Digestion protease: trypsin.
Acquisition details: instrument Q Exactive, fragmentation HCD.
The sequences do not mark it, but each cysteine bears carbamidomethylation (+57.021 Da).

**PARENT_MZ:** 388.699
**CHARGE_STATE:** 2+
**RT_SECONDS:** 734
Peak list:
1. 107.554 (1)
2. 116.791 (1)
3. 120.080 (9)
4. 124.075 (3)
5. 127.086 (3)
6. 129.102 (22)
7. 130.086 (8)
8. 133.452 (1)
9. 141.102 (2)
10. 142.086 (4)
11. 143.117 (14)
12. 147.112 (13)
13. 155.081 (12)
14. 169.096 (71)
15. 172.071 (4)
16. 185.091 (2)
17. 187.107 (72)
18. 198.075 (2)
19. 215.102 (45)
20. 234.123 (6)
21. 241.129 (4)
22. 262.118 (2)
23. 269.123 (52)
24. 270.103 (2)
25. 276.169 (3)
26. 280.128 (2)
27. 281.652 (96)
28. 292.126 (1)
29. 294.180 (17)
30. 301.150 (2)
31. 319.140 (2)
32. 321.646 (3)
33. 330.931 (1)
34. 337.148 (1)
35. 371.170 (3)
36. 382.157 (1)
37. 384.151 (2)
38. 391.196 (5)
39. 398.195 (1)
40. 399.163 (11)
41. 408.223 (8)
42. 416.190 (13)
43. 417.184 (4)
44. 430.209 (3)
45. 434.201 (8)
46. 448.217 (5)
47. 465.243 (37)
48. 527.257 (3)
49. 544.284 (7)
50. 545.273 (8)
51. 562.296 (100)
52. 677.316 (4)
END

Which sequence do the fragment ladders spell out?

Precursor record: m/z 388.699 | charge 2+ | neutral mass 775.383 Da.

y-ion series, C-terminus onward, starting at 19.018 (water plus a proton):
y1 147.112: +128.094 = K
y2 294.180: +147.068 = F
y3 408.223: +114.043 = N
y4 465.243: +57.020 = G
y5 562.296: +97.053 = P
y6 677.316: +115.020 = D
Going from the last y ion to the whole peptide (MH+): 99.07 = V

Matched to VDPGNFK, 775.386 Da calc.

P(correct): 99%
What each peak is:
120.08	imm(F)
127.09	internal PG-CO
129.10	y1-H2O
130.09	y1-NH3
147.11	y1
155.08	internal PG
172.07	internal GN
187.11	a2
215.10	b2
234.12	internal NF-CO
262.12	internal NF
269.12	internal PGN
276.17	y2-H2O
281.65	y5++
294.18	y2
319.14	internal GNF
384.15	internal DPGN
391.20	y3-NH3
408.22	y3
416.19	internal PGNF
448.22	y4-NH3
465.24	y4
545.27	y5-NH3
562.30	y5
677.32	y6